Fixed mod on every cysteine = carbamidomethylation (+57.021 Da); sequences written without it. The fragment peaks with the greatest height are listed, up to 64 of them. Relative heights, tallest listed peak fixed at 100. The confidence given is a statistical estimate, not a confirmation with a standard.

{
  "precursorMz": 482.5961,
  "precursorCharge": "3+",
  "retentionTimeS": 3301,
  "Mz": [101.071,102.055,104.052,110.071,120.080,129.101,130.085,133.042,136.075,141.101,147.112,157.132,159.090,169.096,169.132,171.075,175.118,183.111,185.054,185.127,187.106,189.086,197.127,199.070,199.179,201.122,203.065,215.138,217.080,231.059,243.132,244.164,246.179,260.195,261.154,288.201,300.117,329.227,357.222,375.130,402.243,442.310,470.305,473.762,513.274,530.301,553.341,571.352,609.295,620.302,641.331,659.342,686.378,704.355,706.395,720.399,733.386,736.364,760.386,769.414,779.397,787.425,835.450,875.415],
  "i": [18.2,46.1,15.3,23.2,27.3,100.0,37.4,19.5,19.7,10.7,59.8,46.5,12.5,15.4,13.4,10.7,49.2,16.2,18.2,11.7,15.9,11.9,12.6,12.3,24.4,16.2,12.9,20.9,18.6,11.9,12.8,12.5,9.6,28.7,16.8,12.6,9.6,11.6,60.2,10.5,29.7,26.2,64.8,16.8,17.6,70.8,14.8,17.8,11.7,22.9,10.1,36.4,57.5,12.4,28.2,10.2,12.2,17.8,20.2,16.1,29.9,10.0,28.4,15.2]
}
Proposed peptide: RSLITDTEQNLR
Conf.: secure, 99%
Modifications: none; Molecular formula: C59H104N20O22; Theoretical neutral mass: 1444.7634 Da; Precursor error: +2.1 ppm; Matched intensity: 40%; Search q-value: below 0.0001; Protein's organism: Sparus aurata; Measured neutral mass: 1444.766 Da
Matched peaks:
- imm. Q, 101.07
- imm. E, 102.06
- y1+, 175.12
- y2+, 288.20
- a3+, 329.23
- b3+, 357.22
- y3+, 402.24
- a4+, 442.31
- b4+, 470.31
- y4-NH3+, 513.27
- y4+, 530.30
- b5-H2O+, 553.34
- b5+, 571.35
- y5-H2O+, 641.33
- y5+, 659.34
- b6+, 686.38
- y6+, 760.39
- b7-H2O+, 769.41
- b7+, 787.43
- y7+, 875.42

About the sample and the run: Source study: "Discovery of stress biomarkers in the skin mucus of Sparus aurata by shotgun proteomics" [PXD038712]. organism=Sparus aurata. Peptides were produced with trypsin as the protease. Acquisition instrument: Q Exactive.